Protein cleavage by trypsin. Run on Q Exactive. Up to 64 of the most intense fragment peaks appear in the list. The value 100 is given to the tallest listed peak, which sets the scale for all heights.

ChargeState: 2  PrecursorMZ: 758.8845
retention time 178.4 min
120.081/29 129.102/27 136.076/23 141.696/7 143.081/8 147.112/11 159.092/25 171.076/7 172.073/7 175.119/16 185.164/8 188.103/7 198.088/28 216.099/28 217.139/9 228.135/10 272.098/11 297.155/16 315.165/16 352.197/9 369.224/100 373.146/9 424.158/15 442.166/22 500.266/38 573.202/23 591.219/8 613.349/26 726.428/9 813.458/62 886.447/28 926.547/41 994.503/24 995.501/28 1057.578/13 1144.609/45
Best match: [Carbamyl]-GNGTSMISLIMPPR
Estimated probability: 0.85
Modified residues: carbamylation on the N-terminus; Formula: C63H109N19O20S2; Monoisotopic mass: 1515.7538 Da; Explained intensity: 55%; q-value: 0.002; Observed mass: 1515.754 Da; Order taken from the database: G1-G3
Annotation: {"172.073": "internal-NG", "175.119": "y(1)", "272.098": "b(3)", "352.197": "y(3)-NH3", "369.224": "y(3)", "373.146": "b(4)", "442.166": "b(5)-H2O", "500.266": "y(4)", "573.202": "b(6)-H2O", "591.219": "b(6)", "613.349": "y(5)", "726.428": "y(6)", "813.458": "y(7)", "926.547": "y(8)", "1057.578": "y(9)", "1144.609": "y(10)"}